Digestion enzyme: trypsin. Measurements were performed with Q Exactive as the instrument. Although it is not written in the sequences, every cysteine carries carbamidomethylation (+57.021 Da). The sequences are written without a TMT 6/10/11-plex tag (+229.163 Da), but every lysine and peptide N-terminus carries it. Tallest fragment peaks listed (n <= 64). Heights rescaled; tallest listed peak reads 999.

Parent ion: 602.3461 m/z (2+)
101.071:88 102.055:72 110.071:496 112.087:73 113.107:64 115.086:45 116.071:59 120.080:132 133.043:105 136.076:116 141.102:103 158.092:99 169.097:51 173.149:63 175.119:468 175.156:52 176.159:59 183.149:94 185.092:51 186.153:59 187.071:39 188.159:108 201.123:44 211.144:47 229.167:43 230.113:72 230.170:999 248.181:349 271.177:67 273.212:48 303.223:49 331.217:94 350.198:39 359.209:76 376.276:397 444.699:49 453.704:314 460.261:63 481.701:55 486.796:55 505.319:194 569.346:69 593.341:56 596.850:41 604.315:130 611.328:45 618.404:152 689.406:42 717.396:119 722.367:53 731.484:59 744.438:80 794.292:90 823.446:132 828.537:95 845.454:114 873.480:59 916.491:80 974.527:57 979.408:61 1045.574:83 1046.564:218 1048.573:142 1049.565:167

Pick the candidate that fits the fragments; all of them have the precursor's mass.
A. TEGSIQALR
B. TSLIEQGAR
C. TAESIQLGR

Result: A, TEGSIQALR.

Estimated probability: 99%
Explained peaks: [(101.07, "immonium Q"), (102.06, "immonium E"), (112.09, "immonium R-NH3"), (158.09, "y1-NH3"), (175.12, "y1"), (230.17, "tag ion"), (271.18, "y2-NH3"), (303.22, "a1"), (331.22, "b1"), (460.26, "b2"), (593.34, "p-H2O^2+"), (604.32, "b4"), (689.41, "a5"), (717.40, "b5"), (744.44, "y7"), (845.45, "b6"), (873.48, "y8"), (916.49, "b7")]